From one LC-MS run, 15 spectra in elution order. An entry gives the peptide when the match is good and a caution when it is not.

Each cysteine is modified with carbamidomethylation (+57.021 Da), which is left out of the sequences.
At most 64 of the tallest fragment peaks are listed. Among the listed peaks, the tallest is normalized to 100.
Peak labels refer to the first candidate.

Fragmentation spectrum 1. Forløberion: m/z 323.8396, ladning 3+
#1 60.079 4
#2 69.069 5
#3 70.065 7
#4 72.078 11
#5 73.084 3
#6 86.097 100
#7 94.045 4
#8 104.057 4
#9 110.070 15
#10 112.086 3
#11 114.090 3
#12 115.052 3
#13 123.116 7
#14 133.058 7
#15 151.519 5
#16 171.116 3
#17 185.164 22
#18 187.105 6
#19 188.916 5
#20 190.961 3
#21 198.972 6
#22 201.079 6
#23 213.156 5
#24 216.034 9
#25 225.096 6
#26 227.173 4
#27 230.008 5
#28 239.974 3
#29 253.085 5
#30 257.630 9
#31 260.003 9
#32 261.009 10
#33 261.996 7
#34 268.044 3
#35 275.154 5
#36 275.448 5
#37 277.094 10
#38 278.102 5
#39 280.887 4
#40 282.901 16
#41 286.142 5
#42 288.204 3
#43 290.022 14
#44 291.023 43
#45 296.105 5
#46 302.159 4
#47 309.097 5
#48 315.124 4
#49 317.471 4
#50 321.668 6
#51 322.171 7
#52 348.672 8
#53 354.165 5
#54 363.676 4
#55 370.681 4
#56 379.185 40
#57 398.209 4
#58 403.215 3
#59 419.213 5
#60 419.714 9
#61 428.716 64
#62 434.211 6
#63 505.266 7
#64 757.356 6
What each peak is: no assignments
Top candidate: unknown

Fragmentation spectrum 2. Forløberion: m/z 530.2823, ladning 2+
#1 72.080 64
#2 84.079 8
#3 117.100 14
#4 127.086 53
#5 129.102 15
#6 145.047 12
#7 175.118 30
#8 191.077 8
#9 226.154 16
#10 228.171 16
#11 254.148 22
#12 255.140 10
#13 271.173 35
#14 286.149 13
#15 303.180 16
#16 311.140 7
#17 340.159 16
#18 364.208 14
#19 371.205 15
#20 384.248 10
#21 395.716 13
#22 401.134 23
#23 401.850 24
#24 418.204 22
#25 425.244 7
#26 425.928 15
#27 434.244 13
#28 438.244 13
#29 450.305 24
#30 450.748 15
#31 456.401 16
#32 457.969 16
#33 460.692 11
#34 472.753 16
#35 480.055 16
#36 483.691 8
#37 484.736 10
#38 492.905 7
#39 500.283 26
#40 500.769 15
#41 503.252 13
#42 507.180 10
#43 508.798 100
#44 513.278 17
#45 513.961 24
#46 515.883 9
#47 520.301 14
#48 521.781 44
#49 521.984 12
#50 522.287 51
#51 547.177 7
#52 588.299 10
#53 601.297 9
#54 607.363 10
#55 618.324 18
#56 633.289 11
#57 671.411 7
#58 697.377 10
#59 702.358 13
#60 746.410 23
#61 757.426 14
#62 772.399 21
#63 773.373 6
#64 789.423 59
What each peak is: no assignments
Top candidate: none found

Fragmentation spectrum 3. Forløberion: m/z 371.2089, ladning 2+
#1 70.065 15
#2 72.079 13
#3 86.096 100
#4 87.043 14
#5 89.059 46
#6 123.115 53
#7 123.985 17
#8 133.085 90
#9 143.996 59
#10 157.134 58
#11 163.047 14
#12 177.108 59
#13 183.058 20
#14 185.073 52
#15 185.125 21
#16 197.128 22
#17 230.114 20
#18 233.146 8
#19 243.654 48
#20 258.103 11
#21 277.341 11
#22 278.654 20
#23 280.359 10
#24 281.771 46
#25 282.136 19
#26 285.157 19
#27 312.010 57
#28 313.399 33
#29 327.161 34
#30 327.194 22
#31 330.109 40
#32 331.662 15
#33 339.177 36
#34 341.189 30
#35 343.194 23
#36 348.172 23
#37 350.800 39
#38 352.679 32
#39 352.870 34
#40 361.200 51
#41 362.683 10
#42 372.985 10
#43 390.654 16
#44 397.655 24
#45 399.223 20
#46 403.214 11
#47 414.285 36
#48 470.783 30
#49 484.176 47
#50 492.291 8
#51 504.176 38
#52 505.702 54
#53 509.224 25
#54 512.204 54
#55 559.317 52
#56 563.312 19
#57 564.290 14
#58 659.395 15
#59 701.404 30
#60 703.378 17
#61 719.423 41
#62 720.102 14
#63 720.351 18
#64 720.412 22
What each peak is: no assignments
Top candidate: not identified

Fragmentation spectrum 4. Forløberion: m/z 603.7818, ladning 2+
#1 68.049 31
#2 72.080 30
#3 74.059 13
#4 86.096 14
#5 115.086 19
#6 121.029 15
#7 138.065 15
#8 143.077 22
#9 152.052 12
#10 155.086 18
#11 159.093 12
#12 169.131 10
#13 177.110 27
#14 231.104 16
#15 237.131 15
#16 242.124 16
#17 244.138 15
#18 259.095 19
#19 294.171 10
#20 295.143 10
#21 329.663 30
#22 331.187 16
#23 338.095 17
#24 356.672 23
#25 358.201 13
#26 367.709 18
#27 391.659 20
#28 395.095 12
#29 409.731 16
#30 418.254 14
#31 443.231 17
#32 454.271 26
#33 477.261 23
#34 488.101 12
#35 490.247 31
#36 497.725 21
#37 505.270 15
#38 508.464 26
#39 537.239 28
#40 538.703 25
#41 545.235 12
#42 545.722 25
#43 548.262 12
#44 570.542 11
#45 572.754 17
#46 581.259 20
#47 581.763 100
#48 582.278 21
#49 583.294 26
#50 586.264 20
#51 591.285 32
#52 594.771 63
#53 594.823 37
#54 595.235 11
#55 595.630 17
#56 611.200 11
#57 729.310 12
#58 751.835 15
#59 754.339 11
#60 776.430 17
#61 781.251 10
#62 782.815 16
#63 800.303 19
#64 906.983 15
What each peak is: no assignments
Top candidate: not identified

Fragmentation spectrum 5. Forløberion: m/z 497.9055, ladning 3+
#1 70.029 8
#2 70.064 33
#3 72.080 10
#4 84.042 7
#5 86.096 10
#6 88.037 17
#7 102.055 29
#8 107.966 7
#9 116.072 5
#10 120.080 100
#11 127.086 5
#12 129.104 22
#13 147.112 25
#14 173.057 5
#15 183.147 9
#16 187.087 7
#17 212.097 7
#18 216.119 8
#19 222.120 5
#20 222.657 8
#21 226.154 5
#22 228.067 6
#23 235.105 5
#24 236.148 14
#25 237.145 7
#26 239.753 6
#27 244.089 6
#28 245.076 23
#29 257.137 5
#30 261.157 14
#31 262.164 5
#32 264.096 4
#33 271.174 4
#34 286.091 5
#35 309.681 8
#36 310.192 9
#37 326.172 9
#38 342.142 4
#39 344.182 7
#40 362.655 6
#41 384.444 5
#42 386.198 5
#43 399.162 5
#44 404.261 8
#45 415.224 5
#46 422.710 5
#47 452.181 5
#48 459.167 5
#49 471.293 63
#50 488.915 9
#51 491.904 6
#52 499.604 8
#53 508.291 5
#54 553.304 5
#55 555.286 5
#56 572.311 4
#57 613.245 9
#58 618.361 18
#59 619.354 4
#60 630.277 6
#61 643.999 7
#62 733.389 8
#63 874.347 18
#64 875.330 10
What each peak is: no assignments
Top candidate: none found

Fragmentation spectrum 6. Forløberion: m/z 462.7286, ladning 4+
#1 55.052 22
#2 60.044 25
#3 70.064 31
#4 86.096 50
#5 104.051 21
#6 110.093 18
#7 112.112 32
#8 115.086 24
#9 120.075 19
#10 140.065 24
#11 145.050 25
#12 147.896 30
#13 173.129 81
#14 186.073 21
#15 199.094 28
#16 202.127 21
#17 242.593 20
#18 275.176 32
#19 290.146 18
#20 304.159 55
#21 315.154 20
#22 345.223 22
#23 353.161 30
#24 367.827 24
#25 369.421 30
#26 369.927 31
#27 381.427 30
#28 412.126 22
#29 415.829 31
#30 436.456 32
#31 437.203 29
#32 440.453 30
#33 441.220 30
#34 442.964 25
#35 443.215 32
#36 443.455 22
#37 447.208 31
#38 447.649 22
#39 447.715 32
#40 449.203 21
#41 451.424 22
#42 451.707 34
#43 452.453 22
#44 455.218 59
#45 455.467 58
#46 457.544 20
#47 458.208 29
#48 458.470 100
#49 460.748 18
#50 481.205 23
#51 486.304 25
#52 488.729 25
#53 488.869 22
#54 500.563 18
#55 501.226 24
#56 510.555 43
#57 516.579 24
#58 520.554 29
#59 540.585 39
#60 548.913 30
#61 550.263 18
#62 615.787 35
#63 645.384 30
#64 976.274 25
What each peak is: no assignments
Top candidate: no confident match

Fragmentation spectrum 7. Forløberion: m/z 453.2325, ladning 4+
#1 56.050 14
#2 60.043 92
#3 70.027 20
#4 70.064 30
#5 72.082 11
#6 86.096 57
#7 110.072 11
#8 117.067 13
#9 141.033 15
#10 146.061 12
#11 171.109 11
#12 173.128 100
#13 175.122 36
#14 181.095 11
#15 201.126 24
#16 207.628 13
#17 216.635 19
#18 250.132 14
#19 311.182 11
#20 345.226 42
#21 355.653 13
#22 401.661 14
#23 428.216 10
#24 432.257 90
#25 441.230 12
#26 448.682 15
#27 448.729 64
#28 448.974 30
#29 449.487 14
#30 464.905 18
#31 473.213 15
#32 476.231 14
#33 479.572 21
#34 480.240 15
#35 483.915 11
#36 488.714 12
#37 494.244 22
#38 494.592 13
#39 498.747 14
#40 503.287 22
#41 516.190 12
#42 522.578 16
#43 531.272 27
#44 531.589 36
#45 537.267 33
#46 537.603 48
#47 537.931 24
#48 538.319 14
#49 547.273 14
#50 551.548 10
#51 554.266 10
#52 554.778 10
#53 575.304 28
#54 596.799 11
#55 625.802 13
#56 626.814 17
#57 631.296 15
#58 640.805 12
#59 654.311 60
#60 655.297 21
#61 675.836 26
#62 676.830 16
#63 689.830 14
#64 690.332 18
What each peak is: no assignments
Top candidate: unassigned

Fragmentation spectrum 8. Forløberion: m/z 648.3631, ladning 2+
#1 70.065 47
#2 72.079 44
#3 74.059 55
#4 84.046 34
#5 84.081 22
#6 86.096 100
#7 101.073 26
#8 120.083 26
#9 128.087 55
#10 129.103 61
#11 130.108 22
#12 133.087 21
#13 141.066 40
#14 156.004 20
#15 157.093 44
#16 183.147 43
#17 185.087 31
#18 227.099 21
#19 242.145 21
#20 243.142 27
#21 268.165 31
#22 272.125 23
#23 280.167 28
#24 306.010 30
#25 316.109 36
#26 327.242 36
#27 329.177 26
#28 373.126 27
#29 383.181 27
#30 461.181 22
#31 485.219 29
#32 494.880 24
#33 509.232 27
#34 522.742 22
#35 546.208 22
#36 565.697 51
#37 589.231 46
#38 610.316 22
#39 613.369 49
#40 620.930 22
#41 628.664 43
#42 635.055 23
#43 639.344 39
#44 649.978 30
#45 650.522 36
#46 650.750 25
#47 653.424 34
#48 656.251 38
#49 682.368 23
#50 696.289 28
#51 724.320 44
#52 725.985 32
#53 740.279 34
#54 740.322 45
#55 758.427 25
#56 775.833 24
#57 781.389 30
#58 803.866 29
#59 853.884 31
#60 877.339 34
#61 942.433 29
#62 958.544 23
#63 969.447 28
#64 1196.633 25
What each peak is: no assignments
Top candidate: unknown

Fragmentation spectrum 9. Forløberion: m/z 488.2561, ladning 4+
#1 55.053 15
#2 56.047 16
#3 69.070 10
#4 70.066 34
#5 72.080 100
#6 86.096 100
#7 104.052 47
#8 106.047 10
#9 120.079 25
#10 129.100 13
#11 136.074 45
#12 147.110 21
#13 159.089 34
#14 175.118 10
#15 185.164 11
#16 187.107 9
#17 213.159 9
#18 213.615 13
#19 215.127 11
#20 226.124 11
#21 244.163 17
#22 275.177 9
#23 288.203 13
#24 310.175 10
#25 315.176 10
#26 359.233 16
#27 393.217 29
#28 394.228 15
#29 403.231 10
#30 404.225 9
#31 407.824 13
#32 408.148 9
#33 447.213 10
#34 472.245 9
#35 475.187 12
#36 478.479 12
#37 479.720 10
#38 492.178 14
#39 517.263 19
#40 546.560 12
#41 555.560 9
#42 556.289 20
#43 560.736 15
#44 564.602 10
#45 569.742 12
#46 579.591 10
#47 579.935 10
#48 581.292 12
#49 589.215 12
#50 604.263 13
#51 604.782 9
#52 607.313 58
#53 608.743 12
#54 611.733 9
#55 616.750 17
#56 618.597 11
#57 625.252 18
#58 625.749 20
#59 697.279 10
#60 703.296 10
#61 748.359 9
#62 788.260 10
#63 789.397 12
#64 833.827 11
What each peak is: no assignments
Top candidate: no confident match

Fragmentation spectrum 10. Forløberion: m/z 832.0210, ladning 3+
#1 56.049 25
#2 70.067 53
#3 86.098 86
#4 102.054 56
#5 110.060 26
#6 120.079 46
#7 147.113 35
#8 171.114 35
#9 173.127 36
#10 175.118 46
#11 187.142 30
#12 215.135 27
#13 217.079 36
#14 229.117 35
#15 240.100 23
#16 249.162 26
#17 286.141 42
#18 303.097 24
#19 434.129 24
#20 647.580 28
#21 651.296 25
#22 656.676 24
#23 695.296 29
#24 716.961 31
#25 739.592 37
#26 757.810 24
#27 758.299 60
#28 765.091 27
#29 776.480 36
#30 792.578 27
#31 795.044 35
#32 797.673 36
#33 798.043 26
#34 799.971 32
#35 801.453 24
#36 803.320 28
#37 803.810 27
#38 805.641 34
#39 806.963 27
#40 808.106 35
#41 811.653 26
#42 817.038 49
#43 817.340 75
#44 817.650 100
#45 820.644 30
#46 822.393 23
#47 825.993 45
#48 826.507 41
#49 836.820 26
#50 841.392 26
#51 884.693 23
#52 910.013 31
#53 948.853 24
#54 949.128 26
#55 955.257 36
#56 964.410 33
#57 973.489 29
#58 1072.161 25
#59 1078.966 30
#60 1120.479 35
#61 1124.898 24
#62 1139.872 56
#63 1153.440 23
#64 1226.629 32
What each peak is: no assignments
Top candidate: none found

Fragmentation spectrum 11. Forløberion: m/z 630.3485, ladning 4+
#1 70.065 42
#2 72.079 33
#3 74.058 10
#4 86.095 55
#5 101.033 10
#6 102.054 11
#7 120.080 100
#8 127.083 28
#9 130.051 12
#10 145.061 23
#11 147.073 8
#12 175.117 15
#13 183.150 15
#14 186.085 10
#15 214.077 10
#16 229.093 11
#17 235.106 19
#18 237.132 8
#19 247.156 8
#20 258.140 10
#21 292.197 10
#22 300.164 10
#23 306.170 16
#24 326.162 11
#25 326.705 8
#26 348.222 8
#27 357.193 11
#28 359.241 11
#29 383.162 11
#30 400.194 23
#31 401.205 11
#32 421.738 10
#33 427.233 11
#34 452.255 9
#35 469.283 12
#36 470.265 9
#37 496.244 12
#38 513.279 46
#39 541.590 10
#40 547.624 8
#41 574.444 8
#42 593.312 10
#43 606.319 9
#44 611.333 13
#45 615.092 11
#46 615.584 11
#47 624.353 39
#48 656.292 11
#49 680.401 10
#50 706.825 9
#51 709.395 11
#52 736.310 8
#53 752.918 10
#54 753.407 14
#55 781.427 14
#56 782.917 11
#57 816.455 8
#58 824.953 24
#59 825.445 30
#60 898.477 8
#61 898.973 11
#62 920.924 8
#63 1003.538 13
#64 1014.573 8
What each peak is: no assignments
Top candidate: no peptide assigned

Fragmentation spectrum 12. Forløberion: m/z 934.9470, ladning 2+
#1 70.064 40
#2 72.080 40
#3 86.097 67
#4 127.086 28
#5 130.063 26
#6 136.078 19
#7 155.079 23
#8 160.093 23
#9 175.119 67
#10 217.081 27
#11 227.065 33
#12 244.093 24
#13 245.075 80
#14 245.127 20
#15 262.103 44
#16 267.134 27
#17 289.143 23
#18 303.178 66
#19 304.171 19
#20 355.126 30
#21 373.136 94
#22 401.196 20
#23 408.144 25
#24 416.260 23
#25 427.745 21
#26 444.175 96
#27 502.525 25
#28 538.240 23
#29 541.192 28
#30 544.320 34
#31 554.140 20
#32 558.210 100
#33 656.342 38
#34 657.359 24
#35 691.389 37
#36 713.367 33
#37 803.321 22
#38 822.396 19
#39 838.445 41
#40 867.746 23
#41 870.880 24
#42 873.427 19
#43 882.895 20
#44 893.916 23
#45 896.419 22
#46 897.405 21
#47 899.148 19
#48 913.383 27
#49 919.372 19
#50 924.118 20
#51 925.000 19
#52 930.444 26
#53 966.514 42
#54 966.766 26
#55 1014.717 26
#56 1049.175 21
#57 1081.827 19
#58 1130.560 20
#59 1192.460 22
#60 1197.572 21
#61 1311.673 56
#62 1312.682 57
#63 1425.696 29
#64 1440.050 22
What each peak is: no assignments
Top candidate: no confident match

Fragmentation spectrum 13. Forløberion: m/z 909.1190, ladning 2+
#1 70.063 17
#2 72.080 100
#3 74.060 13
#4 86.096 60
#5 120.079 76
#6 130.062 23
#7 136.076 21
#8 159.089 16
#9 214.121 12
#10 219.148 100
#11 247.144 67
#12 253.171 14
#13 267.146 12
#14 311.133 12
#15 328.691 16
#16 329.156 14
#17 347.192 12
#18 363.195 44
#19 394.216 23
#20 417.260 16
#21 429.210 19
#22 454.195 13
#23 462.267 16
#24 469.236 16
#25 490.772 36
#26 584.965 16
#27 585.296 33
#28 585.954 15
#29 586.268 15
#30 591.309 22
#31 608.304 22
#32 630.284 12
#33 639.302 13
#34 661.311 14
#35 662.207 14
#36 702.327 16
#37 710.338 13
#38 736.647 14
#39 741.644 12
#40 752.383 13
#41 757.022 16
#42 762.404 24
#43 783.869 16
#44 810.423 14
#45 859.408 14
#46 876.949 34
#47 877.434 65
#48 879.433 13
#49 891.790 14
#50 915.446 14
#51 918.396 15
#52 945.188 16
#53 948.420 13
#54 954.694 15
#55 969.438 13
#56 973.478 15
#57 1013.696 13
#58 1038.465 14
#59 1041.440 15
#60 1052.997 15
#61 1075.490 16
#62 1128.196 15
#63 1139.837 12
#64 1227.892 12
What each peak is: no assignments
Top candidate: no confident match

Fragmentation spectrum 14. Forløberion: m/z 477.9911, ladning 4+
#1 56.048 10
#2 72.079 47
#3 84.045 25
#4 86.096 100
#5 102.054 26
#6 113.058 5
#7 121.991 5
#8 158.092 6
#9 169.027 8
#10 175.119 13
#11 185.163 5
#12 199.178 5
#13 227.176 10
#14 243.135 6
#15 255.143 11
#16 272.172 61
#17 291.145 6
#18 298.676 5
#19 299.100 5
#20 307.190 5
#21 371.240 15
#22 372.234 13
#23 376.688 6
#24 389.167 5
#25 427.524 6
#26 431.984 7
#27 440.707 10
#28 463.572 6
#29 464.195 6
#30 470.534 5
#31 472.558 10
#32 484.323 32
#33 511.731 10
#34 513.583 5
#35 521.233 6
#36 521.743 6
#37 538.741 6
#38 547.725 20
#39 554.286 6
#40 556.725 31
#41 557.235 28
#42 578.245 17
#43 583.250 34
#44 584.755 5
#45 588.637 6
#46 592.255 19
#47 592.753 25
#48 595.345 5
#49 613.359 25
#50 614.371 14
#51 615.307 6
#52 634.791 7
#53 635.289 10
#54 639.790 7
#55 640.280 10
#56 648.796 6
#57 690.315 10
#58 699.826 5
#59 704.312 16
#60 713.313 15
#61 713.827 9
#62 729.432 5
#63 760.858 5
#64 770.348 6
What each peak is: no assignments
Top candidate: no peptide assigned

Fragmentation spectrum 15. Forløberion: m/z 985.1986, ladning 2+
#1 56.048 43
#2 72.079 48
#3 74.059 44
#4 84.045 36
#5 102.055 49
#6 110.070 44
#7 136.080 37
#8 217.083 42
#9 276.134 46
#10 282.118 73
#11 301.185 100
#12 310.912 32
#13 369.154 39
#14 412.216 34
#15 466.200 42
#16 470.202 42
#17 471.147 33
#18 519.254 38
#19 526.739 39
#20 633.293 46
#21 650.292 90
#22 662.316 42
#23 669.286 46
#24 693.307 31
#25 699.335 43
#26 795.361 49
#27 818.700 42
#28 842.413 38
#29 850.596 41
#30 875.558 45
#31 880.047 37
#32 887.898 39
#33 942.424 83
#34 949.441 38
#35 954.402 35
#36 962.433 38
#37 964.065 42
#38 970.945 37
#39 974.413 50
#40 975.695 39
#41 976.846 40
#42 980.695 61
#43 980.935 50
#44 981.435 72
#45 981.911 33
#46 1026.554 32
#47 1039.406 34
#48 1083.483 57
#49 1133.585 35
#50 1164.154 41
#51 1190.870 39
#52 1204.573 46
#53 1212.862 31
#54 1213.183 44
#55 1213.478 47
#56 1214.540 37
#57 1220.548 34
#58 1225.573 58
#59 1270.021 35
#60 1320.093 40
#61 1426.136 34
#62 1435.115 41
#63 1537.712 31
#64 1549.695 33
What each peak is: no assignments
Top candidate: unassigned

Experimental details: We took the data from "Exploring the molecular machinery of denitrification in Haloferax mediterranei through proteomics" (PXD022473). Sample source (organism): Haloferax mediterranei ATCC 33500. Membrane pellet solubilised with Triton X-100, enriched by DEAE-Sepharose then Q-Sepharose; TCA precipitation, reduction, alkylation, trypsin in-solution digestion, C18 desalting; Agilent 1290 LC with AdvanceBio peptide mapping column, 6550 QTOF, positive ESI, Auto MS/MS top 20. Sample details: strain: R-4 (ATCC 33500); material: membrane fraction (detergent micelles); genotype: wild type; treatment: anaerobic with 50 mM nitrate (denitrifying); time: 6 days anaerobic incubation; medium: 20% salt water with 0.5% yeast extract; extract: Triton X-100 solubilised membrane proteins; method: reversed-phase peptide LC, positive ESI QTOF, Auto MS/MS. Proteins were subjected to digestion with trypsin. Spectra were acquired by CID fragmentation.